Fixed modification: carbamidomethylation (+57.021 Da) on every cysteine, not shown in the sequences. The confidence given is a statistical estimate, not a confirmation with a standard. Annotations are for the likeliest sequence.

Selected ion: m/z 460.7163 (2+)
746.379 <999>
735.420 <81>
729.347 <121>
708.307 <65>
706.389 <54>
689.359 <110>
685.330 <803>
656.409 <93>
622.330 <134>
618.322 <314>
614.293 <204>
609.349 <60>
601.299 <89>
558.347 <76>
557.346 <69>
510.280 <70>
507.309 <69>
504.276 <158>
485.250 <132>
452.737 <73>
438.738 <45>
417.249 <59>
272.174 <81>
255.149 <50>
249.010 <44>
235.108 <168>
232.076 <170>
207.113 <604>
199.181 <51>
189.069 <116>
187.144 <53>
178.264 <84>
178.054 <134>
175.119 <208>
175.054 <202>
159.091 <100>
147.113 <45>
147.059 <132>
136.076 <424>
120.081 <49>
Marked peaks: y1 +R at 175.119, y3 +LE at 417.249, y4 +S at 504.276, y5 +N at 618.322, y6 +A at 689.359, y7 +G at 746.379, b1 +[Carbamyl]-M at 175.054, b2 +G at 232.076, y5-NH3 at 601.299, y7-NH3 at 729.347, a1 at 147.059
Candidates, best first:
- [Carbamyl]-MGANSLER	90%
Modified residues: carbamylation on the N-terminus
Chemical formula: C35H61N13O14S
Precursor mass error: -0.1 ppm
Intensity explained: 39%
Bond coverage: 6 of 7
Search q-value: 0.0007
Protein match: Heterogeneous nuclear ribonucleoprotein M (Hnrnpm, Q9D0E1)

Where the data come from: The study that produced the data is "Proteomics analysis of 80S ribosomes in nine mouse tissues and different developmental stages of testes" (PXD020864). Sample source (organism): Mus musculus. Sample details: material: testis; time: 4 weeks postnatal; extract: 80S ribosome (monosome) proteins. Proteins were subjected to digestion with trypsin. Recorded with HCD fragmentation (instrument: Orbitrap Fusion Lumos).